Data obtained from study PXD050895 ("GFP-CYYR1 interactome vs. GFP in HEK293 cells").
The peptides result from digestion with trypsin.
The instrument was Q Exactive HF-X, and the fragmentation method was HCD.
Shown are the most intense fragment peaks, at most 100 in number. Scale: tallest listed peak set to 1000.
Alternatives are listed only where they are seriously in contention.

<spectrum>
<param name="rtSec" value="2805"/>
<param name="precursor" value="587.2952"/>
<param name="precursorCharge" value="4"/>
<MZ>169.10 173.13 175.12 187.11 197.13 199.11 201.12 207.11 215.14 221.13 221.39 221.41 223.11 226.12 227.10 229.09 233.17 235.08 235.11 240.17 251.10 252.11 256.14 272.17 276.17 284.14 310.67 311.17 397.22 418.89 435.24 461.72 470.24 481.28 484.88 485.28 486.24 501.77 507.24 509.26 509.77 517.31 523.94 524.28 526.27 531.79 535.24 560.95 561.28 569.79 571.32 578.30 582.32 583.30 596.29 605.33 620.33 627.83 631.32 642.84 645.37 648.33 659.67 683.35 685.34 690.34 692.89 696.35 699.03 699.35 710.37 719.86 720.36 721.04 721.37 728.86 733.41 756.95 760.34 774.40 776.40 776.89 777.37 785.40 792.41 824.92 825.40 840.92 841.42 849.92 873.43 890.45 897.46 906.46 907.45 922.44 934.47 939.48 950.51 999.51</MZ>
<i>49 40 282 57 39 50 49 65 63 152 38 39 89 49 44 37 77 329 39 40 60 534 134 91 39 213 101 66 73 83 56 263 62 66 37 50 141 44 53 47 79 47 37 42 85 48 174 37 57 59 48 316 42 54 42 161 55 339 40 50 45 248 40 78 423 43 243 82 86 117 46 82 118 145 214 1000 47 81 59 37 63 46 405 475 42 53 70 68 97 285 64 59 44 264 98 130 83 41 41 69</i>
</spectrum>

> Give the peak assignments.
y1 +R (175.12), y8++ (509.77), y9++ +H (578.30), y10++ +V (627.83), y10+++ (418.89), y11++ +D (685.34), y12++ +S (728.86), y12+++ (486.24), y13++ +L (785.40), y13+++ (523.94), y14++ +E (849.92), y15++ +L (906.46), y16++ +W (999.51), y17+++ +P (699.03), b2 +NH (252.11), b4 +PW (535.24), b5 +L (648.33), b6 +E (777.37), b7 +L (890.45), b10++ +SDV (596.29), y9-NH3++ (569.79), y12-H2O++ (719.86), y12-NH3++ (720.36), y13-H2O++ (776.40), y13-NH3++ (776.89), y14-H2O++ (840.92), y14-NH3++ (841.42), y15-H2O++ (897.46), b2-NH3 (235.08), b6-NH3 (760.34), b7-NH3 (873.43), a5 (620.33), int. LS-CO (173.13), int. LS (201.12), int. PW-CO (256.14), int. PW (284.14), int. PWL (397.22), int. PWLE (526.27), y13+++ M+1 (524.28)

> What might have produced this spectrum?
1) NHPWLELSDVHRETTENIR 99%